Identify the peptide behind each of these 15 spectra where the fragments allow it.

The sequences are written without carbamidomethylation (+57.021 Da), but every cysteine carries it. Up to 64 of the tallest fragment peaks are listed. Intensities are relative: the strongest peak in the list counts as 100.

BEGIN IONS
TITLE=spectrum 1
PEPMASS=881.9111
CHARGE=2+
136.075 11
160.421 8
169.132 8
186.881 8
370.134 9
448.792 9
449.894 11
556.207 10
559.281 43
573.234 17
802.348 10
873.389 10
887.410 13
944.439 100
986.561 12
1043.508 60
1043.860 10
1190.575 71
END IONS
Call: GTNNWFVGNVN(+0.98)GETPR
Certainty: 0.85
Other contenders: none
Theoretical neutral mass: 1761.8071 Da; Precursor error: +0.3 ppm; Observed mass: 1761.808 Da
Identified fragments: 944.439: y9, 1190.575: y11, 1043.508: y10, 559.281: y5, 573.234: b5, 887.410: y8, 873.389: prec-NH3++, 802.348: b7-NH3, 556.207: b5-NH3, 370.134: b4-NH3

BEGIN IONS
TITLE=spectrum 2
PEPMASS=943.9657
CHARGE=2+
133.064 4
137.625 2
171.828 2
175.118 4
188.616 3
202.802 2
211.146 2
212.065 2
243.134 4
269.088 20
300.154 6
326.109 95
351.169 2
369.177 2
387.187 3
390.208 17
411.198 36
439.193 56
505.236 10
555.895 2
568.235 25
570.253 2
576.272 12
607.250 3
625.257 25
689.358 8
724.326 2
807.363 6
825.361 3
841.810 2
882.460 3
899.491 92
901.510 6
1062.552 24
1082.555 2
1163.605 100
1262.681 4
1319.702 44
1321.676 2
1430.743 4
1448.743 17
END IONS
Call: N(-17.03)NGGIEGVTYPILADTNR
Certainty: 0.35
Other contenders: NN(-17.03)GGIEGVTYPILADTNR (0.35)
Observed mass: 1885.917 Da
Identified fragments for the first candidate: 1163.605: y10, 326.109: b4, 899.491: y8, 439.193: b5, 1319.702: y12, 411.198: a5, 568.235: b6, 625.257: b7, 1062.552: y9, 269.088: b3, 1448.743: y13, 390.208: y3, 576.272: y5, 505.236: y4, 689.358: y6, 300.154: internal GIE, 807.363: b9-H2O, 243.134: internal IE, 1262.681: y11, 175.118: y1, 882.460: y8-NH3, 607.250: b7-H2O, 387.187: internal EGVT, 724.326: b8, 212.065: b2, 211.146: internal PI

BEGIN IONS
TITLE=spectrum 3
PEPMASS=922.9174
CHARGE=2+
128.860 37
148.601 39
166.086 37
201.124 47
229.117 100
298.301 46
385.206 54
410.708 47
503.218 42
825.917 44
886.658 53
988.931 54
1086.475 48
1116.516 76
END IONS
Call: EVVGINPDEYIEM(+15.99)SSF
Certainty: 0.55
Other contenders: none
Observed mass: 1843.820 Da
Identified fragments: 229.117: b2, 1116.516: b10, 385.206: b4, 201.124: a2, 166.086: y1

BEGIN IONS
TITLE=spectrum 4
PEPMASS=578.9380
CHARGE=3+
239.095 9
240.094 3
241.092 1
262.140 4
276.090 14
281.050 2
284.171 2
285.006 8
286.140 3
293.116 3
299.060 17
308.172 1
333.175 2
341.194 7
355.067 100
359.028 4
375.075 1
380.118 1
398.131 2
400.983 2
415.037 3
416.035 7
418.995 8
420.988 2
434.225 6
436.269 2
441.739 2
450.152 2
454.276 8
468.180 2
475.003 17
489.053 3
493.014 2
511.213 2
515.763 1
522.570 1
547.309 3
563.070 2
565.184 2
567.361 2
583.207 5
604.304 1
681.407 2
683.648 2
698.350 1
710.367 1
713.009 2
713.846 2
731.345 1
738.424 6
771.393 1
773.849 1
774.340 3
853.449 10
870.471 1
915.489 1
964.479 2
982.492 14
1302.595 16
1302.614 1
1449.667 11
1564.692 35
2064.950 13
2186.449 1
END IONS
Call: none found
Observed mass: 1733.792 Da

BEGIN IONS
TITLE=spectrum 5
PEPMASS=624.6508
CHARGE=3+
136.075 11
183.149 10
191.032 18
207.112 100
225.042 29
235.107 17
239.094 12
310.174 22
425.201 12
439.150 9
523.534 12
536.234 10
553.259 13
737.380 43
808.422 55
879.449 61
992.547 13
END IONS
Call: SFSASASEILAAAIQDYK
Certainty: 0.90
Other contenders: none
Theoretical neutral mass: 1870.9313 Da; Precursor error: -0.4 ppm; Observed mass: 1870.931 Da; Cleavage: one end was not made by the enzyme
Identified fragments: 207.112: a2, 879.449: y8, 808.422: y7, 737.380: y6, 310.174: y2, 235.107: b2, 553.259: y4, 992.547: y9, 425.201: y3, 136.075: imm Y, 536.234: y4-NH3

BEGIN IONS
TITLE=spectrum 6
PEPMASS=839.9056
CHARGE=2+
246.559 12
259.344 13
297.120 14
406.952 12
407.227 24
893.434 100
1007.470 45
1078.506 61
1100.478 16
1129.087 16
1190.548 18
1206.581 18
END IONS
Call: STGNLQANPSGGTSPYK
Certainty: 0.90
Other contenders: none
Theoretical neutral mass: 1677.7958 Da; Precursor error: +0.5 ppm; Observed mass: 1677.797 Da; Cleavage: one end was not made by the enzyme
Identified fragments: 893.434: y9, 1078.506: y11, 1007.470: y10, 407.227: y3, 1206.581: y12

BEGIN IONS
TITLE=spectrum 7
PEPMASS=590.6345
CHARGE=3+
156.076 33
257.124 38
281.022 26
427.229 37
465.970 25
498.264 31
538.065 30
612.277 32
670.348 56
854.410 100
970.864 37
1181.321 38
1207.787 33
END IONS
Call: DHM(+15.99)VLLEFVTAAGITH
Certainty: 0.90
Other contenders: none
Theoretical neutral mass: 1768.8818 Da; Precursor error: -0.1 ppm; Observed mass: 1768.882 Da; Cleavage: one end was not made by the enzyme
Identified fragments: 854.410: b7, 670.348: y7, 257.124: y2, 427.229: y4, 156.076: y1, 612.277: b5, 498.264: y5

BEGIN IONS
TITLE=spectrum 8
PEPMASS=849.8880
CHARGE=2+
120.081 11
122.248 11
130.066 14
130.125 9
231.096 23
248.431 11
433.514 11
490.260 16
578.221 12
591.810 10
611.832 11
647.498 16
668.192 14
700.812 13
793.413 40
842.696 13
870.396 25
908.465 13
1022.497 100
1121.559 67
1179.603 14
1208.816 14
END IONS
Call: SDNNFVNN(+0.98)GVFTVDR
Certainty: 0.85
Other contenders: none
Theoretical neutral mass: 1697.7645 Da; Precursor error: -1.8 ppm; Observed mass: 1697.761 Da
Identified fragments: 1022.497: y9, 1121.559: y10, 793.413: y7, 490.260: y4, 908.465: y8, 578.221: b5, 120.081: imm F

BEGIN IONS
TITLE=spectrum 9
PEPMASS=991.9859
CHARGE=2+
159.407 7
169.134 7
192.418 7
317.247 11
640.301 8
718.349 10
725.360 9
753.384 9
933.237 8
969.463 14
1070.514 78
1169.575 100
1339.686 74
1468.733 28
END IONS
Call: GITDQEGIVTTDISNYTR
Certainty: 0.90
Other contenders: none
Theoretical neutral mass: 1981.9593 Da; Precursor error: -1.0 ppm; Observed mass: 1981.957 Da; Cleavage: one end was not made by the enzyme
Identified fragments: 1169.575: y10, 1070.514: y9, 1339.686: y12, 1468.733: y13, 969.463: y8, 753.384: y6, 640.301: y5

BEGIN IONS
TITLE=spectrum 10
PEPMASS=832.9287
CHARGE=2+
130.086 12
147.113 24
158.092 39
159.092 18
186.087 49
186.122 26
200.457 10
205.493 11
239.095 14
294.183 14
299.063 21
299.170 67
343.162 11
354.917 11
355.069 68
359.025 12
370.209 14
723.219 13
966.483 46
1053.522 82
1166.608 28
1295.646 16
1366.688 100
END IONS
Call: NAIAELSTAEQNYLK
Certainty: 0.99
Other contenders: none
Theoretical neutral mass: 1663.8417 Da; Precursor error: +0.7 ppm; Observed mass: 1663.843 Da; Cleavage: one end was not made by the enzyme
Identified fragments: 1366.688: y12, 1053.522: y9, 299.170: b3, 186.087: b2, 966.483: y8, 158.092: a2, 1166.608: y10, 147.113: y1, 1295.646: y11, 370.209: b4, 130.086: y1-NH3

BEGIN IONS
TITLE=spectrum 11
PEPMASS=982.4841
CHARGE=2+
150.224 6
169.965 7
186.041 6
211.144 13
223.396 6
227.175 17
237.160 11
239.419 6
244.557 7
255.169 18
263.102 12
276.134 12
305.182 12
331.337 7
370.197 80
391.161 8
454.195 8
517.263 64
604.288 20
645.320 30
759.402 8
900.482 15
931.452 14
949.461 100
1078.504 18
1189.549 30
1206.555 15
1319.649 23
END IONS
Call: (+42.01)-LVDFQIQEPTFSPDGTK
Certainty: 0.85
Other contenders: none
Theoretical neutral mass: 1962.9575 Da; Precursor error: -1.9 ppm; Observed mass: 1962.954 Da
Identified fragments: 949.461: y9, 370.197: b3, 517.263: b4, 645.320: b5, 1189.549: y11-NH3, 1319.649: y12, 604.288: y6, 1078.504: y10, 255.169: b2, 227.175: a2, 1206.555: y11, 931.452: y9-H2O, 263.102: internal DF, 276.134: internal FQ, 305.182: y3, 237.160: b2-H2O, 391.161: internal DFQ

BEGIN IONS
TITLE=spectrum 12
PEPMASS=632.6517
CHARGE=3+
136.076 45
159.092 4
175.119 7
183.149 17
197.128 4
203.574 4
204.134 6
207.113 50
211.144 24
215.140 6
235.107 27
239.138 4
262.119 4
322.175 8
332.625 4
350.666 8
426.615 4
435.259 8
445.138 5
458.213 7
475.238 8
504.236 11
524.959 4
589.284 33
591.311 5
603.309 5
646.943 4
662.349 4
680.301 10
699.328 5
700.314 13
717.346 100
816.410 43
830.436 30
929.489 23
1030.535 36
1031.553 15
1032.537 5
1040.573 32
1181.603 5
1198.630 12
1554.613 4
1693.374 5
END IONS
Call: AYTTFNPATLVQNWNR
Certainty: 0.99
Other contenders: none
Theoretical neutral mass: 1894.9326 Da; Precursor error: +0.4 ppm; Observed mass: 1894.933 Da
Identified fragments: 717.346: y5, 207.113: a2, 136.076: imm Y, 816.410: y6, 1030.535: y8, 589.284: y4, 235.107: b2, 929.489: y7, 700.314: y5-NH3, 1198.630: y10, 680.301: b6-H2O, 475.238: y3, 350.666: y5-NH3++, 175.119: y1, 458.213: y3-NH3, 215.140: internal TL, 1181.603: y10-NH3, 591.311: y10-NH3++, 197.128: internal TL-H2O, 159.092: imm W, 262.119: internal FN

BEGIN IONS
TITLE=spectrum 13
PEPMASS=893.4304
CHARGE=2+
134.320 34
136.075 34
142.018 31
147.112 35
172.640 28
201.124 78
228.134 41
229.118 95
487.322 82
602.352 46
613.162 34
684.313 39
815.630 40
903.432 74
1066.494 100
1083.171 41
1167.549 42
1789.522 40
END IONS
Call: EVINYTYDADN(+0.98)NIIK
Certainty: 0.90
Other contenders: EVINYTYDADNN(+0.98)IIK (0.05)
Theoretical neutral mass: 1784.8469 Da; Precursor error: -0.3 ppm; Observed mass: 1784.846 Da
Identified fragments for the first candidate: 1066.494: y9, 229.118: b2, 487.322: y4, 201.124: a2, 903.432: y8, 602.352: y5, 1167.549: y10, 228.134: internal IN, 147.112: y1, 136.075: imm Y

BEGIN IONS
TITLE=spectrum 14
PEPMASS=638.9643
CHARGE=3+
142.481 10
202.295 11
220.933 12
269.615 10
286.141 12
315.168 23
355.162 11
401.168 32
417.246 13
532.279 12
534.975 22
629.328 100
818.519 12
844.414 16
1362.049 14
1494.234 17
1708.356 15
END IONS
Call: DGLDVNSNNAATNPN(+0.98)GVNK
Certainty: 0.85
Other contenders: none
Theoretical neutral mass: 1913.8715 Da; Precursor error: -0.2 ppm; Observed mass: 1913.871 Da
Identified fragments: 629.328: y6, 401.168: b4, 315.168: y6++, 844.414: y8, 417.246: y4, 286.141: b3, 532.279: y5

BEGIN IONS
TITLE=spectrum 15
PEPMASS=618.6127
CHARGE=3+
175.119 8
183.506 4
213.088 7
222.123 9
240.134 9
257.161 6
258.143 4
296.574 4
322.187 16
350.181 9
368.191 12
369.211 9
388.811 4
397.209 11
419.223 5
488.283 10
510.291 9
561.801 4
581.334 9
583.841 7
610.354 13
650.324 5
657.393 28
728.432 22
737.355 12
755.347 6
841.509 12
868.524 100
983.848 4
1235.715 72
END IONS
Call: HQDVFGAAGSM(+15.99)SGGVDFR
Certainty: 0.90
Other contenders: none
Theoretical neutral mass: 1852.8162 Da; Precursor error: +0.0 ppm; Observed mass: 1852.816 Da
Identified fragments: 322.187: y2, 737.355: y7, 175.119: y1, 755.347: b7, 650.324: y6

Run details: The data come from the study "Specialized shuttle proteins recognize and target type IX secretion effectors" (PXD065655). Sample origin: Flavobacterium johnsoniae. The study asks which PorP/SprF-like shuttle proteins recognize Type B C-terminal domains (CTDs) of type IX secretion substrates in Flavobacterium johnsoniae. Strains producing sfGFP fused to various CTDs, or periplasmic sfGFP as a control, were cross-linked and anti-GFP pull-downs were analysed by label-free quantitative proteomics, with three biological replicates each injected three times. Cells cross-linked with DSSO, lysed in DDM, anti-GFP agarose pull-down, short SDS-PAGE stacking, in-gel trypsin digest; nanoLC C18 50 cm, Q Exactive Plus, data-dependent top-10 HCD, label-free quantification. Proteolysis: trypsin. Data acquired on Q Exactive Plus. Peaks come from MaxQuant's processed lists, in which most multiply charged fragments are given as 1+.